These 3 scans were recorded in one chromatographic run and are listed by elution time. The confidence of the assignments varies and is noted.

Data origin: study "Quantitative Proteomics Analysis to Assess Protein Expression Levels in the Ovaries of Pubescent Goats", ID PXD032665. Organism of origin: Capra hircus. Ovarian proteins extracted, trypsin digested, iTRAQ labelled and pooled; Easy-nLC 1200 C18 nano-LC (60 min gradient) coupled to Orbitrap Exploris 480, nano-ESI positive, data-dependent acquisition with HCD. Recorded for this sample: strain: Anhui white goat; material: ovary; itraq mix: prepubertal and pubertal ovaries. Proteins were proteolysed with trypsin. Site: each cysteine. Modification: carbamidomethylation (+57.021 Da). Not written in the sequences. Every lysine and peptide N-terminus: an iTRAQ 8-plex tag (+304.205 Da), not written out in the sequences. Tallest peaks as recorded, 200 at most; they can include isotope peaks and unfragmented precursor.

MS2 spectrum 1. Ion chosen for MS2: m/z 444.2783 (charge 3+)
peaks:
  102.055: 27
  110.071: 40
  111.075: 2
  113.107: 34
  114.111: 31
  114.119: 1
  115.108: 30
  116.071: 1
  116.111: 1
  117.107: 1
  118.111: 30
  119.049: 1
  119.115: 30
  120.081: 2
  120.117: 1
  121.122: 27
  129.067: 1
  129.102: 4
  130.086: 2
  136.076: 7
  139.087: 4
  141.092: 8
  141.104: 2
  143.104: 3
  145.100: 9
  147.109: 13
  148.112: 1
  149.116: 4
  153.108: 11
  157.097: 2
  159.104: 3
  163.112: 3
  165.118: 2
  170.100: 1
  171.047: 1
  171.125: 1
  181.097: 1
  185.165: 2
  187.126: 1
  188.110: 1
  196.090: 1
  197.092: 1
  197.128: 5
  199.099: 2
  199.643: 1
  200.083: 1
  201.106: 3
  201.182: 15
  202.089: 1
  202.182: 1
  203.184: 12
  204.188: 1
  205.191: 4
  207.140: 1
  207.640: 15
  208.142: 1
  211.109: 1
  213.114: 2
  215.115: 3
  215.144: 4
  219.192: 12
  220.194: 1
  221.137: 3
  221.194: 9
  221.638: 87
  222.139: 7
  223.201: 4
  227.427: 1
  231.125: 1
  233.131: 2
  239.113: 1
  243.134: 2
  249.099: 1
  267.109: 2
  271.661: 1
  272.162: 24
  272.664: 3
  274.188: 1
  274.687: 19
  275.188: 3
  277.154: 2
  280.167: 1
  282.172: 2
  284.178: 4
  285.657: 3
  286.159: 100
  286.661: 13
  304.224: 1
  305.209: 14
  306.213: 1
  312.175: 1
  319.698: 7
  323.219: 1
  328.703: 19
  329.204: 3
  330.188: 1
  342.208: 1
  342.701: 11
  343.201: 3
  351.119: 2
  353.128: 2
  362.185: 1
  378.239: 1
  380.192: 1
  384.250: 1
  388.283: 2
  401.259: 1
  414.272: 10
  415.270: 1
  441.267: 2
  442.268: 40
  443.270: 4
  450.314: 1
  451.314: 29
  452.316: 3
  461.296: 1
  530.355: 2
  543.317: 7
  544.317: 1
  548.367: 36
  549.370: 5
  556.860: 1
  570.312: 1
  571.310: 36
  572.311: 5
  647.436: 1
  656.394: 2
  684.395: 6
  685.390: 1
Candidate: unassigned

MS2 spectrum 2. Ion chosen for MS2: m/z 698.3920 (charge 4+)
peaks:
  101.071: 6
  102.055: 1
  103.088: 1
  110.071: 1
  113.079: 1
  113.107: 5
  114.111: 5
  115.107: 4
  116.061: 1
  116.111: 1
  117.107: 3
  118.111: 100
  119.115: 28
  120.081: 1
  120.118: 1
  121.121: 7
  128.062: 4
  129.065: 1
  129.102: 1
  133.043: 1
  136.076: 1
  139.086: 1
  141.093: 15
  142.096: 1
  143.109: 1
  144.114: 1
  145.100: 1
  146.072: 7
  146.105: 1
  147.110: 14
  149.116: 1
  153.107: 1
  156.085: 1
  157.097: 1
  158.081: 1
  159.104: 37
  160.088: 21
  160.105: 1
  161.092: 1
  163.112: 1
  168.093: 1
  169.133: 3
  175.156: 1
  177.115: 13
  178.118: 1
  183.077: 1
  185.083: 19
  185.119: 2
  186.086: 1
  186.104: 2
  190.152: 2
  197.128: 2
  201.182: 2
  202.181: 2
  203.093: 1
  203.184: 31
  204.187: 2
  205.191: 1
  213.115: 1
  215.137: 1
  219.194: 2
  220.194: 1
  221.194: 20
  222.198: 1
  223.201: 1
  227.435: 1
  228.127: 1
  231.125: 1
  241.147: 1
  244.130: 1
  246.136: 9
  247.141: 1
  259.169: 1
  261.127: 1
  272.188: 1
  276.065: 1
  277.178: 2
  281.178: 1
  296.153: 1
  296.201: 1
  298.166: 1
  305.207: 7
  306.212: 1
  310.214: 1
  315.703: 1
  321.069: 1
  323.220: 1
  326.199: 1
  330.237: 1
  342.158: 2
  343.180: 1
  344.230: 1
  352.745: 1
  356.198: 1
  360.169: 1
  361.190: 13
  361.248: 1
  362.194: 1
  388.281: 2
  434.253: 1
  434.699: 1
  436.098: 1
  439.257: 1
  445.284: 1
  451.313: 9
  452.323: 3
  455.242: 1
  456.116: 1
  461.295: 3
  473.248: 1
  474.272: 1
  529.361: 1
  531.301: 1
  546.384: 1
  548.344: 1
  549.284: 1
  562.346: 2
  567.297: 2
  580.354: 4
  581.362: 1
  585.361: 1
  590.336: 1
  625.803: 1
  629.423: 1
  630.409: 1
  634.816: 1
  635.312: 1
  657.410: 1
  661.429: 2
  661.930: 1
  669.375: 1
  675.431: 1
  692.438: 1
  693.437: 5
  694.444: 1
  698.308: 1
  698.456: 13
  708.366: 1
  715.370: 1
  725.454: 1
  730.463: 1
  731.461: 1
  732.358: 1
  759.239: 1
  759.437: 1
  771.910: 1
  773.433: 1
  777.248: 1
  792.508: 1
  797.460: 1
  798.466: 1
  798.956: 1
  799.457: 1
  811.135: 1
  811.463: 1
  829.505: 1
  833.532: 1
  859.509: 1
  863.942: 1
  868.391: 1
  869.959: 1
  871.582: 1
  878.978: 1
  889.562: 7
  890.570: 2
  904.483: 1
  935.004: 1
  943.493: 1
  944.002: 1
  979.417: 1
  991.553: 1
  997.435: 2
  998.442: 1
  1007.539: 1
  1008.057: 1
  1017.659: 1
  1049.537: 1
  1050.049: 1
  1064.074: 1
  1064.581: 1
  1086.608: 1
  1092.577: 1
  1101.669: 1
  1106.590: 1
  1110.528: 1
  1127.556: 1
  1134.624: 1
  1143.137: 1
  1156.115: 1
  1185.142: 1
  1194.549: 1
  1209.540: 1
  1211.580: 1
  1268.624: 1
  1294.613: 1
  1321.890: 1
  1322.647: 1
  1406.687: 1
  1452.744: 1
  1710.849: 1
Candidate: unassigned

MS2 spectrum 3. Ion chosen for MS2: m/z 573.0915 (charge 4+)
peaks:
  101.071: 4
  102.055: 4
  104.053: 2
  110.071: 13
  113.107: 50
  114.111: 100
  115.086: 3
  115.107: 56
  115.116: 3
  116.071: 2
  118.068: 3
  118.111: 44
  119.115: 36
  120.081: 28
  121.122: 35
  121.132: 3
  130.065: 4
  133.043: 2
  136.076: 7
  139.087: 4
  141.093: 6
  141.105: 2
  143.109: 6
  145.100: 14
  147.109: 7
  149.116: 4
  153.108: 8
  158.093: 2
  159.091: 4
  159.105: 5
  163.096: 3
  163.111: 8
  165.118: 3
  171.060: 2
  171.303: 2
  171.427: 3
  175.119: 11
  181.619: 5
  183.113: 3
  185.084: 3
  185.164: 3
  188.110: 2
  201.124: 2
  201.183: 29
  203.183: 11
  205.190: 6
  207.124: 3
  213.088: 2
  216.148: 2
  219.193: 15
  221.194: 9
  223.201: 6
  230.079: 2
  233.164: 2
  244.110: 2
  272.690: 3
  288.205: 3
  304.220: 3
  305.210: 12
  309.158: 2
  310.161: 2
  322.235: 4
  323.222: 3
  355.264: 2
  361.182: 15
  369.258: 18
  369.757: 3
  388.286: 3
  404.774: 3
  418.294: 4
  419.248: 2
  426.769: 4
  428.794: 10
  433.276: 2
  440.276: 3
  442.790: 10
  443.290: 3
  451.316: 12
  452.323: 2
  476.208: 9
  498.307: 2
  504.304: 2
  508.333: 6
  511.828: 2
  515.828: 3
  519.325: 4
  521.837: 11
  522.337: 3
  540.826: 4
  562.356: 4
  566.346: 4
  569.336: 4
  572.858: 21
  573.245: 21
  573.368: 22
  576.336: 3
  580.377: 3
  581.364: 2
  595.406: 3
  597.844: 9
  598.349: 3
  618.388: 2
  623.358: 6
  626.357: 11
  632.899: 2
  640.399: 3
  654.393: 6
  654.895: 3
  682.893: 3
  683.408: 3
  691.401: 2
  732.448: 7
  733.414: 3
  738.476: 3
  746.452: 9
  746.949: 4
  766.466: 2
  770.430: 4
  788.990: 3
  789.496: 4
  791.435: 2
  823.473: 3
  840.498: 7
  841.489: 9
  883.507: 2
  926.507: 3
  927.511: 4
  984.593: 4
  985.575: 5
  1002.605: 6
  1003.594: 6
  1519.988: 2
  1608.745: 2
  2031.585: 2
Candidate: no peptide assigned